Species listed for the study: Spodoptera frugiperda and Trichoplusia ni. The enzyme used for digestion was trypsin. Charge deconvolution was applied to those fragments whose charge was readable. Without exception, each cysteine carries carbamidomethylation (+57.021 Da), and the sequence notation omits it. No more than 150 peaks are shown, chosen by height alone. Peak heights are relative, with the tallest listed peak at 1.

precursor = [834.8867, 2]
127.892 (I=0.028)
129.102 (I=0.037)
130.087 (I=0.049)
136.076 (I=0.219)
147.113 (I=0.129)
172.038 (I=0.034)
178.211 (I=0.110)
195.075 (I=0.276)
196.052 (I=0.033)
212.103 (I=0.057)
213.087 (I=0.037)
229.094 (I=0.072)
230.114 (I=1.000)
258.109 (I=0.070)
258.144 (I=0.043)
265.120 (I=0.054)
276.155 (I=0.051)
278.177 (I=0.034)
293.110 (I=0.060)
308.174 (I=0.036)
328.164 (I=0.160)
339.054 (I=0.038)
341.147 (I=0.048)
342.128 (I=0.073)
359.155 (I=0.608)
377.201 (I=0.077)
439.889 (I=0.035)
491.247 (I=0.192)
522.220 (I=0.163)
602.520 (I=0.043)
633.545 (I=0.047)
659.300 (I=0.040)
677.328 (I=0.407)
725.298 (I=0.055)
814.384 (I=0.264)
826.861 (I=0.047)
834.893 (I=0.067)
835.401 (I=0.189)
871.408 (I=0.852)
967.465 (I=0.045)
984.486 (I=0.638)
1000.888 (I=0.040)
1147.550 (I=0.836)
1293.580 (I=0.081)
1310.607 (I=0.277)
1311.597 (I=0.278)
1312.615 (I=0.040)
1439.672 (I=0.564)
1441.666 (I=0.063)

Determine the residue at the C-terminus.
K, lysine.

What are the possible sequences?
TQEYYLGHWNTEK
Certainty: near certain

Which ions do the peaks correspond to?
y1-H2O	129.102
y1-NH3	130.087
immonium Y	136.076
y1	147.113
b2-H2O	212.103
b2-NH3	213.087
b2	230.114
int QE	258.109
y2-H2O	258.144
y2	276.155
int LGH	308.174
b3-H2O	341.147
b3-NH3	342.128
b3	359.155
y3	377.201
y4	491.247
b4	522.220
y5	677.328
y6	814.384
y7	871.408
y8-NH3	967.465
y8	984.486
y9	1147.550
y10-NH3	1293.580
y10	1310.607
y11	1439.672

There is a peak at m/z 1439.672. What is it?
m/z 1439.672 corresponds to y11, i.e. the last 11 residues (EYYLGHWNTEK), charge 1+.

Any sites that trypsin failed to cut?
No missed cleavages.